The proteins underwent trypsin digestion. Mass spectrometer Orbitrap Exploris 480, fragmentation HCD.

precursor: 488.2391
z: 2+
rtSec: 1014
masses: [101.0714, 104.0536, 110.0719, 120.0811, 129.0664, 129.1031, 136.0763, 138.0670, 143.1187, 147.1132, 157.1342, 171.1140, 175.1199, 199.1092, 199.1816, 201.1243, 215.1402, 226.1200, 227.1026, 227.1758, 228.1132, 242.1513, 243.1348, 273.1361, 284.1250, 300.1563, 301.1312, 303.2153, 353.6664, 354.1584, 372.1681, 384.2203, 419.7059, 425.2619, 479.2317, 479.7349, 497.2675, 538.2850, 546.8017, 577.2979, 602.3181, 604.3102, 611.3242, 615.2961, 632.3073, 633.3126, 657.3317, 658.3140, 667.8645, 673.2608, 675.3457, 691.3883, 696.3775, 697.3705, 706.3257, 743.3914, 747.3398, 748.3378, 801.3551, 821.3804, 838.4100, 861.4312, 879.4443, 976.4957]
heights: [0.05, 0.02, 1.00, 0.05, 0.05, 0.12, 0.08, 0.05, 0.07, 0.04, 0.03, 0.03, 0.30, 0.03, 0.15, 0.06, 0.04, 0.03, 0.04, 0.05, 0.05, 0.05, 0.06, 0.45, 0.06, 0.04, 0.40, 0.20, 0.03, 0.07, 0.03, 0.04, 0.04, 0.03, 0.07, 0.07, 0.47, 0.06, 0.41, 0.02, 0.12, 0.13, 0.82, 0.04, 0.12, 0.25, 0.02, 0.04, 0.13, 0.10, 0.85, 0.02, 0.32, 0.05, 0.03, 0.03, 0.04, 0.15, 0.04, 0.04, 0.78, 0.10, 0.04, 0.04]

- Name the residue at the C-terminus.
  Arginine [R].

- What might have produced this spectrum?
  HYADGEKR
Certainty: 95%

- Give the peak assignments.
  {"immonium H": 110.0719, "immonium Y": 136.0763, "y1": 175.1199, "a2": 273.1361, "b2": 301.1312, "y2": 303.2153, "b3-H2O": 354.1584, "b3": 372.1681, "y7^2": 419.7059, "precursor-H2O^2": 479.2317, "precursor-H2O^2 M+1": 479.7349, "y5": 604.3102, "y6-H2O": 657.3317, "y6-NH3": 658.3140, "b6": 673.2608, "y6": 675.3457, "b7": 801.3551, "y7-NH3": 821.3804, "y7": 838.4100}

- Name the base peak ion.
  At m/z 110.0719 the ion is immonium H, which denotes the immonium ion of histidine.

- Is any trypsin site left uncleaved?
  The peptide has 1, after K7.

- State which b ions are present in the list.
  b2, b3, b6 and b7.